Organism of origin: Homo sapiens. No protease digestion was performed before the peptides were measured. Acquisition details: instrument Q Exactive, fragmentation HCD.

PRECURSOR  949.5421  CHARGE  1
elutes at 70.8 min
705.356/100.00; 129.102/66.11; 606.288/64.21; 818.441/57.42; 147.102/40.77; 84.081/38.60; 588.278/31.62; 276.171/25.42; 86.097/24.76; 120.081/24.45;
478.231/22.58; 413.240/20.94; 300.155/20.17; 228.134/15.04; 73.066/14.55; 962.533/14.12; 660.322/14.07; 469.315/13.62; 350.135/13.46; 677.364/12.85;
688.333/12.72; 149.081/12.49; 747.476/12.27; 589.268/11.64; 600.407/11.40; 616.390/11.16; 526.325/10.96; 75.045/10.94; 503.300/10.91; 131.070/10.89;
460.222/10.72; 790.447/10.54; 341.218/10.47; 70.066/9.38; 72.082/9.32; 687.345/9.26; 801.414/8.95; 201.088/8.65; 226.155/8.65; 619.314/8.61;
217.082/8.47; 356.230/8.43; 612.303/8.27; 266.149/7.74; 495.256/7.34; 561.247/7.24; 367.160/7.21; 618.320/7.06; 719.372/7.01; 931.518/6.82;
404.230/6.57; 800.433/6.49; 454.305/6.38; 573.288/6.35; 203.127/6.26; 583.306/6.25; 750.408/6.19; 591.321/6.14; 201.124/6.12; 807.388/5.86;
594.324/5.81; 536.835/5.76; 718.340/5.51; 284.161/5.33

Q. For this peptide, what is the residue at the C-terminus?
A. Leucine or isoleucine, i.e. L/I.

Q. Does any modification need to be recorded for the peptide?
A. No modification to report.

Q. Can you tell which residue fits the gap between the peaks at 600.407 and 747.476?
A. The gap amounts to 147.069; the matching residue is phenylalanine (F) at residue mass 147.068.

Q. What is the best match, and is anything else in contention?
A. SDFKQVLL (90%)

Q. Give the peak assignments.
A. imm(V) 72.082 | imm(K-NH3) 84.081 | imm(L/I) 86.097 | imm(F) 120.081 | int(QV) 228.134 | int(FK) 276.171 | int(QVL) 341.218 | b3 350.135 | int(KQV) 356.230 | int(FKQ) 404.230 | y4-H2O 454.305 | b4-H2O 460.222 | int(KQVL) 469.315 | b4 478.231 | int(FKQV) 503.300 | b5-H2O 588.278 | b5-NH3 589.268 | y5 600.407 | b5 606.288 | a6 677.364 | b6-H2O 687.345 | b6-NH3 688.333 | b6 705.356 | y6 747.476 | a7 790.447 | b7-H2O 800.433 | b7-NH3 801.414 | b7 818.441 | precursor-H2O 931.518

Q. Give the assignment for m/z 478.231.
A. The peak at m/z 478.231 is assigned to b4, which represents the first 4 residues (SDFK), charge 1+.

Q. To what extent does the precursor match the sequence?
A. Calc. m/z 949.5353, error +7.2 ppm.